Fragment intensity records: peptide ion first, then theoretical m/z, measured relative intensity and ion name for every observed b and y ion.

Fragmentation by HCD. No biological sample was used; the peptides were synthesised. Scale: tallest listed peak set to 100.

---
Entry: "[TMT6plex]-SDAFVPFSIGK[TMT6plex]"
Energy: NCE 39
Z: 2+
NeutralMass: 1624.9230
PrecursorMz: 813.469
peaks:
  317.202: 8  # b1
  376.276: 51  # y1
  432.229: 43  # b2
  433.297: 37  # y2
  503.266: 42  # b3
  546.381: 14  # y3
  633.413: 17  # y4
  650.335: 93  # b4
  749.403: 52  # b5
  780.482: 7  # y5
  846.456: 3  # b6
  877.534: 100  # y6
  976.603: 9  # y7
  993.524: 7  # b7
  1080.556: 4  # b8
  1123.671: 3  # y8
  1194.708: 4  # y9

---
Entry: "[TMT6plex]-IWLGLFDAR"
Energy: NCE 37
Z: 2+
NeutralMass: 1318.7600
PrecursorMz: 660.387
peaks:
  175.119: 17  # y1
  246.156: 100  # y2
  343.254: 30  # b1
  361.183: 2  # y3
  508.251: 1  # y4
  529.334: 19  # b2
  621.336: 1  # y5
  642.418: 11  # b3
  678.357: 9  # y6
  699.439: 20  # b4
  791.441: 8  # y7
  812.523: 15  # b5
  959.592: 4  # b6
  977.520: 27  # y8
  1074.619: 29  # b7
  1145.656: 3  # b8

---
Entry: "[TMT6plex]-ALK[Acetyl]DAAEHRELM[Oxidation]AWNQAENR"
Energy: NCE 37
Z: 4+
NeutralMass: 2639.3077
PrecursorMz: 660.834
peaks:
  175.119: 48  # y1
  289.162: 70  # y2
  292.702: 17  # b3²⁺
  301.207: 52  # b1
  350.216: 25  # b4²⁺
  385.734: 11  # b5²⁺
  414.291: 46  # b2
  418.204: 29  # y3
  464.919: 18  # b10³⁺
  489.242: 57  # y4
  502.614: 15  # b11³⁺
  551.626: 10  # b12³⁺
  554.303: 5  # b8²⁺
  584.397: 22  # b3
  617.300: 32  # y5
  632.354: 11  # b9²⁺
  696.875: 22  # b10²⁺
  699.424: 100  # b4
  731.343: 63  # y6
  753.417: 24  # b11²⁺
  770.461: 24  # b5
  826.935: 11  # b12²⁺
  841.498: 8  # b6
  862.454: 6  # b13²⁺
  917.422: 10  # y7
  970.541: 13  # b7
  988.460: 4  # y8
  1107.600: 4  # b8

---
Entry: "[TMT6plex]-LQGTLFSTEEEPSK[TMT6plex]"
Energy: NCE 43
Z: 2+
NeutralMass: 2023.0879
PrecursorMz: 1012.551
peaks:
  343.254: 72  # b1
  376.276: 44  # y1
  463.308: 13  # y2
  471.313: 45  # b2
  528.334: 29  # b3
  560.361: 100  # y3
  629.382: 51  # b4
  689.403: 11  # y4
  742.466: 31  # b5
  818.446: 6  # y5
  889.534: 16  # b6
  947.488: 3  # y6
  976.567: 7  # b7
  1048.536: 3  # y7
  1077.614: 3  # b8
  1135.568: 4  # y8
  1206.657: 5  # b9
  1282.636: 2  # y9
  1335.699: 4  # b10
  1464.742: 2  # b11

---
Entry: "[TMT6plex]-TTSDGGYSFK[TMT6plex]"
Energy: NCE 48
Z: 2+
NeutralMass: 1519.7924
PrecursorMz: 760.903
peaks:
  331.218: 100  # b1
  376.276: 87  # y1
  432.266: 33  # b2
  519.298: 18  # b3
  523.344: 38  # y2
  610.376: 27  # y3
  634.325: 76  # b4
  691.346: 18  # b5
  748.367: 37  # b6
  773.440: 4  # y4
  830.461: 3  # y5
  887.482: 14  # y6
  911.431: 8  # b7
  998.463: 4  # b8

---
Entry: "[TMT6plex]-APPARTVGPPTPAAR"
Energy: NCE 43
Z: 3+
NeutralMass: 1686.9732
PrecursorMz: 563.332
peaks:
  175.119: 97  # y1
  246.156: 11  # y2
  258.150: 6  # y5²⁺
  301.207: 100  # b1
  317.193: 4  # y3
  355.203: 6  # y7²⁺
  361.729: 12  # b5²⁺
  398.260: 34  # b2
  412.253: 3  # b6²⁺
  414.246: 36  # y4
  490.298: 74  # b8²⁺
  495.313: 4  # b3
  515.294: 6  # y5
  538.824: 10  # b9²⁺
  566.350: 20  # b4
  612.346: 39  # y6
  637.875: 11  # b11²⁺
  645.867: 4  # y13²⁺
  694.394: 15  # y14²⁺
  709.399: 26  # y7
  757.438: 3  # b14²⁺
  766.421: 53  # y8
  865.489: 18  # y9
  966.537: 16  # y10

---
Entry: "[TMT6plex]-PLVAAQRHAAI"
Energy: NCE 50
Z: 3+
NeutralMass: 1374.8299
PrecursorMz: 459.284
peaks:
  132.102: 14  # y1
  203.139: 5  # y2
  327.223: 7  # b1
  411.235: 3  # y4
  440.307: 100  # b2
  483.308: 16  # b7²⁺
  539.375: 38  # b3
  551.838: 1  # b8²⁺
  567.336: 2  # y5
  610.413: 20  # b4
  681.450: 8  # b5
  695.395: 2  # y6
  766.432: 2  # y7
  809.508: 5  # b6
  837.469: 2  # y8

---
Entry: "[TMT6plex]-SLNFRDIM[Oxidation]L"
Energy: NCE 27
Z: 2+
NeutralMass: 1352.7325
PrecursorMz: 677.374
peaks:
  279.137: 29  # y2
  317.202: 13  # b1
  392.221: 8  # y3
  424.253: 15  # b5²⁺
  430.286: 12  # b2
  481.766: 100  # b6²⁺
  538.309: 17  # b7²⁺
  544.329: 10  # b3
  611.826: 60  # b8²⁺
  691.398: 6  # b4
  810.418: 4  # y6
  924.461: 5  # y7
  1037.545: 6  # y8
  1075.610: 4  # b7

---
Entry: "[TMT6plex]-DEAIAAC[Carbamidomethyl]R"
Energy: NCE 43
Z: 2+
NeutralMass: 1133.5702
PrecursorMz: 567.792
peaks:
  175.119: 60  # y1
  335.150: 10  # y2
  345.197: 33  # b1
  406.187: 10  # y3
  474.240: 45  # b2
  477.224: 16  # y4
  545.277: 100  # b3
  590.308: 9  # y5
  658.361: 78  # b4
  661.345: 29  # y6
  729.398: 61  # b5
  790.388: 48  # y7
  800.435: 19  # b6

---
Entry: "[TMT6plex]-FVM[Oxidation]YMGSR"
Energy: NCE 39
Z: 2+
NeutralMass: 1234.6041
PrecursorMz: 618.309
peaks:
  175.119: 77  # y1
  262.151: 9  # y2
  319.172: 23  # y3
  377.239: 100  # b1
  450.213: 6  # y4
  476.307: 84  # b2
  613.276: 11  # y5
  623.342: 9  # b3
  760.312: 3  # y6
  786.406: 4  # b4
  859.380: 3  # y7
  917.446: 3  # b5

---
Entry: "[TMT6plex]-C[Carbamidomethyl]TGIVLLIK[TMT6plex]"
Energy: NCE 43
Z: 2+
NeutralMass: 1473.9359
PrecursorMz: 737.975
peaks:
  376.276: 100  # y1
  390.201: 51  # b1
  489.360: 45  # y2
  491.249: 18  # b2
  548.270: 64  # b3
  602.444: 29  # y3
  661.354: 76  # b4
  715.528: 22  # y4
  760.422: 69  # b5
  814.596: 13  # y5
  873.507: 47  # b6
  927.680: 2  # y6
  984.702: 4  # y7
  986.591: 18  # b7
  1085.750: 3  # y8
  1099.675: 5  # b8

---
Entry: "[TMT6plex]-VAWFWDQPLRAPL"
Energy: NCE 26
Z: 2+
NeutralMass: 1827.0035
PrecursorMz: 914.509
peaks:
  229.155: 14  # y2
  329.239: 36  # b1
  400.276: 27  # b2
  456.293: 7  # y4
  586.355: 20  # b3
  666.430: 15  # y6
  733.423: 14  # b4
  764.917: 27  # b10²⁺
  794.488: 100  # y7
  800.435: 32  # b11²⁺
  848.962: 5  # b12²⁺
  909.515: 6  # y8
  919.503: 6  # b5
  1034.530: 72  # b6
  1095.595: 8  # y9
  1162.588: 12  # b7
  1242.663: 6  # y10
  1428.742: 4  # y11
  1499.779: 7  # y12